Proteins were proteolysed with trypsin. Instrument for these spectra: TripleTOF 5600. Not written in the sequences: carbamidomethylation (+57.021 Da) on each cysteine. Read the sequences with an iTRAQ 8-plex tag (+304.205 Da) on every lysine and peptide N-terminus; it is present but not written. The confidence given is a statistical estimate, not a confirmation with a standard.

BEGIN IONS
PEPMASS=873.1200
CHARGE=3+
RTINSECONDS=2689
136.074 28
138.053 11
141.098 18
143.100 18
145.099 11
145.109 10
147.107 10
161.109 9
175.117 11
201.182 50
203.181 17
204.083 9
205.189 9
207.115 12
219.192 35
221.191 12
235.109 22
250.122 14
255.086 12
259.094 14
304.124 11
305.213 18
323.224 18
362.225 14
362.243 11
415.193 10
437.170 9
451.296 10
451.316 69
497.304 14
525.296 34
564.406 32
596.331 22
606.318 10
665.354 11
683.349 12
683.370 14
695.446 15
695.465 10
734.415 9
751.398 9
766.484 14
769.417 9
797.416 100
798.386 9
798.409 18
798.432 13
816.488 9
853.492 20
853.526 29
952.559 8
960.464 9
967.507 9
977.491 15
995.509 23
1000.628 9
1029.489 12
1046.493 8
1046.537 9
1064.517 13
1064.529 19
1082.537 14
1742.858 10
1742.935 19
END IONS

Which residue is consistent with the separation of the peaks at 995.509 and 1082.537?
The gap comes to 87.028. The residue that fits is serine (S), residue mass 87.032.

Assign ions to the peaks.
y1 +K = 451.316, y2 +I = 564.406, y3 +M = 695.446, y4 +A = 766.484, y5 +S = 853.526, b1 +G = 362.243, b2 +Y = 525.296, b3 +A = 596.331, b4 +S = 683.370, b5 +N = 797.416, b7 +PT = 995.509, b8 +S = 1082.537, b4-H2O = 665.354, b7-H2O = 977.491, b8-H2O = 1064.529, a2 = 497.304, a5 = 769.417, internal YA-CO = 207.115, internal YA = 235.109, internal FSSD = 437.170, Y immonium = 136.074, intact tag = 305.213

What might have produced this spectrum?
GYASNPTSFSSDFVSAMIK
Confidence: 99%
Lower-ranked matches: none found

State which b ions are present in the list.
b1, b2, b3, b4, b5, b7 and b8.

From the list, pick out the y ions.
y1, y2, y3, y4 and y5.

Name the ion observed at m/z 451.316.
The peak at m/z 451.316 comes from y1, that is, the last residue (K), charge 1+.

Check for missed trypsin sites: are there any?
None present.